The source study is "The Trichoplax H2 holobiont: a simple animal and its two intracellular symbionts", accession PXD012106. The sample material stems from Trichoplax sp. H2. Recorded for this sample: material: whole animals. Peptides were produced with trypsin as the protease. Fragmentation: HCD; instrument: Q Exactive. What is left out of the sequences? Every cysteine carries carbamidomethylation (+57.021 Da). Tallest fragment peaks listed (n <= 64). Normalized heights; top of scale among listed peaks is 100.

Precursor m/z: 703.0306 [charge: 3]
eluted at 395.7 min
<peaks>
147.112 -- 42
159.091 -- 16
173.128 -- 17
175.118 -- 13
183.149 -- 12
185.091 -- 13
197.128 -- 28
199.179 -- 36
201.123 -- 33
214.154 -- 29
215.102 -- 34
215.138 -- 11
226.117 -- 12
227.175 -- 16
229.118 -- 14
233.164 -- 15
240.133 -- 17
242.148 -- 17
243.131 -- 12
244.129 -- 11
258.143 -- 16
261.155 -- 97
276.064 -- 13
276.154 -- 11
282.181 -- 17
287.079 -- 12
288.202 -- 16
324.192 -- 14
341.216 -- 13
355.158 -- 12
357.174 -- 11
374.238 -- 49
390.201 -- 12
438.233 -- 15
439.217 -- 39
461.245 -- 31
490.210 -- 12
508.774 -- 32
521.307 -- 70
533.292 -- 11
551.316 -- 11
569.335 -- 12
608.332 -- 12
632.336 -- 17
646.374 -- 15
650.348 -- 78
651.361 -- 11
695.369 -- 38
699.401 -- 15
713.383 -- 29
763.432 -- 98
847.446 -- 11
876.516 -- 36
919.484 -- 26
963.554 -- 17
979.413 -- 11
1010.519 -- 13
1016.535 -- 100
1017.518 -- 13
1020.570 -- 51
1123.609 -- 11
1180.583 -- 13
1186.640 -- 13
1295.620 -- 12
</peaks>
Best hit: QLVDLGSVDCGSLLEFLNK, probability 0.99
Formula: C92H151N23O31S | Monoisotopic mass: 2106.0667 Da | Mass error: +1.5 ppm | Matched intensity: 66% | Bonds covered: 13 of 18 | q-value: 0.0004 | Observed mass: 2106.070 Da
Fragment assignments: 147.112 y(1), 173.128 int SL-CO, 199.179 int LL-CO, 201.123 int SL, 214.154 a(2), 215.102 int VD, 215.138 int LE-CO, 227.175 int LL, 229.118 int DL, 240.133 int LGS-H2O, 242.148 b(2), 243.131 int LE, 244.129 y(2)-NH3, 258.143 int LGS, 261.155 y(2), 276.064 int DC, 324.192 b(3)-NH3, 341.216 b(3), 374.238 y(3), 390.201 int LEF, 438.233 b(4)-H2O, 439.217 b(4)-NH3, 521.307 y(4), 551.316 b(5)-H2O, 608.332 b(6)-H2O, 632.336 y(5)-H2O, 650.348 y(5), 695.369 b(7)-H2O, 713.383 b(7), 763.432 y(6), 876.516 y(7), 963.554 y(8), 1020.570 y(9), 1295.620 y(11)